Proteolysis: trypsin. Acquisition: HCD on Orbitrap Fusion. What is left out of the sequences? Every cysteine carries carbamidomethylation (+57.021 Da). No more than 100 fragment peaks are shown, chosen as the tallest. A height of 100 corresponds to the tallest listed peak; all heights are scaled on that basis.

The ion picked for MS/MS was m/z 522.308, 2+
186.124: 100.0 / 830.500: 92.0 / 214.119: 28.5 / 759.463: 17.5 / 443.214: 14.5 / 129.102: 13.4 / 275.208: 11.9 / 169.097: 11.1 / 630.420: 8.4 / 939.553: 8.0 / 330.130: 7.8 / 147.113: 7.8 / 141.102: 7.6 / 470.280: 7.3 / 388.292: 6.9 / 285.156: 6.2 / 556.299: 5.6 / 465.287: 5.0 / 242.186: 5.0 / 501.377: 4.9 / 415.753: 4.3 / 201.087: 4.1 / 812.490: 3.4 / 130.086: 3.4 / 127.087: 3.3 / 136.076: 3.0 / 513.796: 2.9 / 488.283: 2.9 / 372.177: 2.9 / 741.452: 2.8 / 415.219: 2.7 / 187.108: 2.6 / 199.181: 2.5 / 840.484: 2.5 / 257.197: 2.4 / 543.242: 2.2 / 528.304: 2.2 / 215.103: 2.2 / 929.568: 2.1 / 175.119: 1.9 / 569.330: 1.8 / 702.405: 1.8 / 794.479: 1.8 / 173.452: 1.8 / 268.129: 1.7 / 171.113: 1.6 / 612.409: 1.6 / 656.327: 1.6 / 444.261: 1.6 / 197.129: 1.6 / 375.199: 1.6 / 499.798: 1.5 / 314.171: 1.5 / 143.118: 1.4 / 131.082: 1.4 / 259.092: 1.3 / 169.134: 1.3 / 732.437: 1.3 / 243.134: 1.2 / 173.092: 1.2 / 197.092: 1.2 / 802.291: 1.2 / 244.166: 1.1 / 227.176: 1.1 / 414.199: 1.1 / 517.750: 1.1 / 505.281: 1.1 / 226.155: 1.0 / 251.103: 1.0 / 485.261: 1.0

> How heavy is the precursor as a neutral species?
Evaluating 2 × (m/z − 1.00728) gives 1042.601 Da.

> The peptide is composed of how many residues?
Peptide length = 9 residues.

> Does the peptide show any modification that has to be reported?
Modifications to report: none.

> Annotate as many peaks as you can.
129.102 (y1-H2O) | 130.086 (y1-NH3) | 143.118 (internal VA-CO) | 147.113 (y1) | 171.113 (internal VA) | 173.092 (internal AE-CO) | 186.124 (a2) | 197.092 (b2-NH3) | 199.181 (internal II-CO) | 201.087 (internal AE) | 214.119 (b2) | 227.176 (internal II) | 242.186 (internal IK) | 243.134 (internal EI) | 257.197 (y2-H2O) | 259.092 (internal EE) | 268.129 (b3-NH3) | 275.208 (y2) | 285.156 (b3) | 330.130 (internal AEE) | 372.177 (internal EEI) | 388.292 (y3) | 414.199 (b4) | 415.753 (y7^2+) | 443.214 (internal AEEI) | 465.287 (y8^2+) | 485.261 (internal EEII) | 501.377 (y4) | 513.796 (precursor-NH3^2+) | 543.242 (b5) | 612.409 (y5-H2O) | 630.420 (y5) | 656.327 (b6) | 741.452 (y6-H2O) | 759.463 (y6) | 812.490 (y7-H2O) | 830.500 (y7) | 929.568 (y8)

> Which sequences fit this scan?
NVAEEIIKK
Confidence: 99%
Competing matches: n/a

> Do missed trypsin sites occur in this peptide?
Count: 1. Location: after K8.